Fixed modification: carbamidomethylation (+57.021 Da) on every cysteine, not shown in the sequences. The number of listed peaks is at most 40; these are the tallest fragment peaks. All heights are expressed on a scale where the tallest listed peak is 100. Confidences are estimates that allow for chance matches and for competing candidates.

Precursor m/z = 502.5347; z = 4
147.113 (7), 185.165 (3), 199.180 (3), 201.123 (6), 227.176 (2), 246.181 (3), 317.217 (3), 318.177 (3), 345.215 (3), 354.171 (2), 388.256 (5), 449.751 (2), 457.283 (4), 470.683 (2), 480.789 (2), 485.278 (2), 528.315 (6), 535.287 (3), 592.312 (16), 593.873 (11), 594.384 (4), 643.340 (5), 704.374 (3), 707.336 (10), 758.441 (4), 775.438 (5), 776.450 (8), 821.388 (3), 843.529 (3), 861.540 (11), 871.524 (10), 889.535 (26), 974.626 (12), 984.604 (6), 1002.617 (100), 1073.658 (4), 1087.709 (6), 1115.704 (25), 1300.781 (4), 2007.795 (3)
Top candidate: GKRPIHSILIANN[+0.9840]GM[+15.9949]AAVK (99%)
PTMs: deamidation on N13 and oxidation on M15
Chemical formula: C87H151N27O25S
Calculated monoisotopic mass: 2006.1095 Da
Precursor error: +0.1 ppm
Share of listed intensity explained: 88%
Bonds covered: 13 of 18
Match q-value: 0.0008
Neutral mass: 2006.110 Da
Residues the ladder does not order: G1-H6
Fragment assignments:
147.113 7 y1
185.165 3 unassigned
199.180 3 IL-28 internal
201.123 6 SI internal
227.176 2 IL internal
246.181 3 y2
317.217 3 y3
318.177 3 unassigned
345.215 3 b6^2
354.171 2 y7^2
388.256 5 y4
449.751 2 unassigned
457.283 4 unassigned
470.683 2 unassigned
480.789 2 unassigned
485.278 2 unassigned
528.315 6 y6-64
535.287 3 y5
592.312 16 y6
593.873 11 b11^2
594.384 4 unassigned
643.340 5 y7-64
704.374 3 unassigned
707.336 10 y7
758.441 4 b7-18
775.438 5 unassigned
776.450 8 b7
821.388 3 y8
843.529 3 unassigned
861.540 11 a8
871.524 10 b8-18
889.535 26 b8
974.626 12 a9
984.604 6 b9-18
1002.617 100 b9
1073.658 4 unassigned
1087.709 6 a10
1115.704 25 b10
1300.781 4 b12
2007.795 3 unassigned

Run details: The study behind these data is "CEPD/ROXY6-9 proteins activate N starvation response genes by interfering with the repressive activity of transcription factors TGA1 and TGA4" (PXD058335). The material is from Arabidopsis thaliana. Experimental condition: strain: Col-0; material: root; treatment: biotin 150 µM, 1 h; extract: streptavidin pull-down of biotinylated proteins. enzyme=trypsin. The data come from Q Exactive HF. These are deconvoluted peaks, so an ion of higher charge, the precursor included, can appear at its 1+ m/z.